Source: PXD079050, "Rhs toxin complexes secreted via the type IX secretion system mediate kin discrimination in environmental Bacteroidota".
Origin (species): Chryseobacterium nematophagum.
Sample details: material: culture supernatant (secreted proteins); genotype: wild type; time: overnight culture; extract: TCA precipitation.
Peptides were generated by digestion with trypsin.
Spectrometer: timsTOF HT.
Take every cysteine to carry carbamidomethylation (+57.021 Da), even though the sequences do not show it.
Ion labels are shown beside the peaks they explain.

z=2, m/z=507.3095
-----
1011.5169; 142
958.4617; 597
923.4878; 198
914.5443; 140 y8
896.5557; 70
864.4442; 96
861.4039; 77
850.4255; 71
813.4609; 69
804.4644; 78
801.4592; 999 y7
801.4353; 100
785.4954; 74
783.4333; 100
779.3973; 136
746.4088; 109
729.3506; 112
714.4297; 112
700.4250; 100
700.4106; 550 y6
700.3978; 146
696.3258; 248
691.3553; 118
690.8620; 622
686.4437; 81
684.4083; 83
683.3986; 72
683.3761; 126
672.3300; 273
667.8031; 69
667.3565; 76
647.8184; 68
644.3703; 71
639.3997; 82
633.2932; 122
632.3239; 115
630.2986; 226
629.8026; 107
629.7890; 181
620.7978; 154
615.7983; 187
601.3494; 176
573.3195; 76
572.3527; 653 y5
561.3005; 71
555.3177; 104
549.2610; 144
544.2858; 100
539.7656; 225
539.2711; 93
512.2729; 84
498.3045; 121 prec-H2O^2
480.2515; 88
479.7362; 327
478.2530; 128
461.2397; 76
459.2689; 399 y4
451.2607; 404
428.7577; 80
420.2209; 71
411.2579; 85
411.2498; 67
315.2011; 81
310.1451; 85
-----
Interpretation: VLTQLGVQR
Posterior probability: 0.99
Chemical formula: C44H80N14O13
Precursor error: +1.5 ppm
Matched intensity: 26%
Bond coverage: 5 of 8
From protein: T9SS C-terminal target domain-containing protein (D1632_09960, A0A3M7LEH2)
Protein positions: 175-183
Organism: Chryseobacterium nematophagum
Neutral mass: 1012.604 Da
Stretches of unproven order: G6-R9